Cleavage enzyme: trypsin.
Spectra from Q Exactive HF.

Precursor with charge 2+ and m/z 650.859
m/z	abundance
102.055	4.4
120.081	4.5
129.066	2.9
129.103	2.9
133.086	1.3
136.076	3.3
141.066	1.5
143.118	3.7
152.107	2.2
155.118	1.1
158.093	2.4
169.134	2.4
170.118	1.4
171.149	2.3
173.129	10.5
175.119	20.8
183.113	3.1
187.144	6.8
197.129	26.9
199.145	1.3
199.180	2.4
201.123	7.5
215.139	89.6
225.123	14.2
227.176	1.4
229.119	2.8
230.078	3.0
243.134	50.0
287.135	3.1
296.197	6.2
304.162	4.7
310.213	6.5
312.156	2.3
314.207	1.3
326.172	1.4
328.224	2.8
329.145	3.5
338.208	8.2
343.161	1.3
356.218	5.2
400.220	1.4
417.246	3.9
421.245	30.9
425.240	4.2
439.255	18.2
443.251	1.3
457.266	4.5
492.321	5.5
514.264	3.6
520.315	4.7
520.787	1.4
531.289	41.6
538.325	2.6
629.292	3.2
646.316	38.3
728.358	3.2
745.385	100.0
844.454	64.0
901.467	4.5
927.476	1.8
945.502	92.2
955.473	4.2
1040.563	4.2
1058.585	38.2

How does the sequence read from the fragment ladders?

Precursor m/z 650.859 at 2+ works out to 1299.703 Da neutral mass.

Beginning at water plus a proton (19.018), read the y ions from the C-terminus:
y1 175.119: +156.101 = R
y2 304.162: +129.043 = E
y3 417.246: +113.084 = L/I
y4 531.289: +114.043 = N
y5 646.316: +115.027 = D
y6 745.385: +99.069 = V
y7 844.454: +99.069 = V
y8 945.502: +101.048 = T
y9 1058.585: +113.083 = L/I
Mass difference, last y ion to MH+: 242.13 = a gap that may be E + L/I, or K + N (this step gives no order)

b-ion ladder, read starting at the N-terminus, from a single proton (1.007):
b2 243.134: +242.127 = a gap that may be E + L/I, or K + N (this step gives no order)
b3 356.218: +113.084 = L/I
b4 457.266: +101.048 = T

That gives [gap 242.127]LTVVDNLER; these steps do not settle the rest. Leu and Ile weigh the same, so both are written L.

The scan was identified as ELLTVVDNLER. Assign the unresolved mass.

EL weighs 242.127, for the gap of 242.127.
The whole peptide comes to 1299.703 Da, against 1299.703 measured.

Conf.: confident
Marked peaks:
102.055 → a1
158.093 → y1-NH3
171.149 → int. VV-CO
173.129 → int. TV-CO
175.119 → y1
183.113 → int. TV-H2O
199.145 → int. VV
199.180 → int. LL-CO
201.123 → int. TV
215.139 → a2
225.123 → b2-H2O
227.176 → int. LL
230.078 → int. DN
243.134 → b2
287.135 → y2-NH3
296.197 → int. LTV-H2O
304.162 → y2
314.207 → int. LTV
328.224 → a3
329.145 → int. VDN
338.208 → b3-H2O
343.161 → int. DNL
356.218 → b3
400.220 → y3-NH3
417.246 → y3
439.255 → b4-H2O
457.266 → b4
514.264 → y4-NH3
520.787 → y9-H2O 2+
531.289 → y4
538.325 → b5-H2O
629.292 → y5-NH3
646.316 → y5
728.358 → y6-NH3
745.385 → y6
844.454 → y7
945.502 → y8
1058.585 → y9